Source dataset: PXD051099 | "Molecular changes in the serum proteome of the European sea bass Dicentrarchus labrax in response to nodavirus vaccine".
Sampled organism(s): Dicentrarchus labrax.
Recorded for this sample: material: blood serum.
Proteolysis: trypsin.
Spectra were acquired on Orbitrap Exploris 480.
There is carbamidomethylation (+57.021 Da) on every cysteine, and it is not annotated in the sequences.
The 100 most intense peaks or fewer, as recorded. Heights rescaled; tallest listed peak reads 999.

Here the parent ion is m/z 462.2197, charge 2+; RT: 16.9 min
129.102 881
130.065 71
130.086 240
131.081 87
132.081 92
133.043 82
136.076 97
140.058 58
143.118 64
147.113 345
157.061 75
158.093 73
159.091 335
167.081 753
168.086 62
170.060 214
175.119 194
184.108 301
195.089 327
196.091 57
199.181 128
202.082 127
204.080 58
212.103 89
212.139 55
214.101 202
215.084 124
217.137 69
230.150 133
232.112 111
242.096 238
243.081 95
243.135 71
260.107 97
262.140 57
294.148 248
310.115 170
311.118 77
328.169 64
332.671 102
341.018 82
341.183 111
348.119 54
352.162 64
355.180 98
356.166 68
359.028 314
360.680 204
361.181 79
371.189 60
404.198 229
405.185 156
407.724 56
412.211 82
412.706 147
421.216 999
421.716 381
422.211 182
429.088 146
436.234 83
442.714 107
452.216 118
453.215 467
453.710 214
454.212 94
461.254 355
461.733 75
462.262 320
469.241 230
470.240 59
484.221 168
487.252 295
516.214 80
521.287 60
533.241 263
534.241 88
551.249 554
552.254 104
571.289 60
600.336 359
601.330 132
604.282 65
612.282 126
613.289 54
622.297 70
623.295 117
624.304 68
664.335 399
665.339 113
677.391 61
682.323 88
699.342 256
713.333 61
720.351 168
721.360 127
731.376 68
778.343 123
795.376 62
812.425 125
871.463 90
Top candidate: QMIEQM[+15.9949]K (0.99)
Formula: C37H66N10O13S2 | Error: -0.4 ppm | Intensity explained: 41% | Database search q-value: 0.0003 | Source protein: Serpin peptidase inhibitor, clade G (C1 inhibitor), member 1 (serping1, A0A8C4IUI1) | Protein positions: 481-487 | Species: Dicentrarchus labrax | Observed mass: 922.425 Da | Order taken from the database: none
Fragment ions:
y1-H2O 129.102
y4 551.249
p-H2O(2+) 453.215
y5 664.335
y5-CH4SO 600.336
y1 147.113
y4-CH4SO 487.252
y4-H2O 533.241
y2 294.148
y1-NH3 130.086
b2-H2O 242.096
y3-H2O 404.198
p-NH3(2+) 453.710
y3 422.211
b4-H2O 484.221
y3-NH3 405.185
y2-CH4SO 230.150
b5-H2O 612.282
y6-NH3 778.343
y5 M+1 665.339
a2 232.112
y4 M+1 552.254
y5(2+) 332.671
b3-H2O 355.180
b2 260.107
b2-NH3 243.081
p-NH3(2+) M+1 454.212
y4-H2O M+1 534.241
b3-NH3 356.166
y6-CH4SO 731.376
y6 795.376
b6-CH4SO 713.333
b5-H2O M+1 613.289